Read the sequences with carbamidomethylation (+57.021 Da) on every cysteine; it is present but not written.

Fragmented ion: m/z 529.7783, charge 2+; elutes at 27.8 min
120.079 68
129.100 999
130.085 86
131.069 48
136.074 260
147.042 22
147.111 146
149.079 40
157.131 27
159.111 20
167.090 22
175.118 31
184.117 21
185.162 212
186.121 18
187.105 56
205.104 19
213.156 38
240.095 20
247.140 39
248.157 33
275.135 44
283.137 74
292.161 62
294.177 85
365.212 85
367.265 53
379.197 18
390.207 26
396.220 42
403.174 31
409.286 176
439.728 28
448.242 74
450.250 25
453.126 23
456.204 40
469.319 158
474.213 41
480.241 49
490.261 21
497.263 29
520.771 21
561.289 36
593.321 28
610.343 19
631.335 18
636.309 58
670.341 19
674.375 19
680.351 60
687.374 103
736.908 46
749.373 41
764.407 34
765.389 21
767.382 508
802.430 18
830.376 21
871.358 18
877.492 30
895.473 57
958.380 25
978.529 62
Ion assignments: 147.11 -> y1 | 294.18 -> y2 | 365.21 -> y3 | 480.24 -> y4 | 593.32 -> y5 | 680.35 -> y6 | 767.38 -> y7 | 895.47 -> y8 | 448.24 -> y8++ | 292.16 -> b2 | 379.20 -> b3 | 129.10 -> y1-H2O | 130.09 -> y1-NH3 | 749.37 -> y7-H2O | 439.73 -> y8-NH3++ | 275.14 -> b2-NH3 | 561.29 -> b5-H2O | 520.77 -> p-H2O++ | 403.17 -> int. SSLD | 120.08 -> imm F | 136.07 -> imm Y
Proposed peptide: YKSSLDAFK, 99%
Modified residues: none
Molecular formula: C49H75N11O15
Calculated mass: 1057.5444 Da
Bond coverage: 8 of 8
Source protein: ADP,ATP carrier protein 1, mitochondrial (AAC1, P31167)
Neutral mass: 1057.542 Da
Order not shown by the fragments: none

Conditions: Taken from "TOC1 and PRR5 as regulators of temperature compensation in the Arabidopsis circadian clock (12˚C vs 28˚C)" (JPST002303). Material from Arabidopsis thaliana was analysed. Proteins were subjected to digestion with trypsin. The instrument in this experiment was Orbitrap Exploris 480; ions were fragmented by HCD.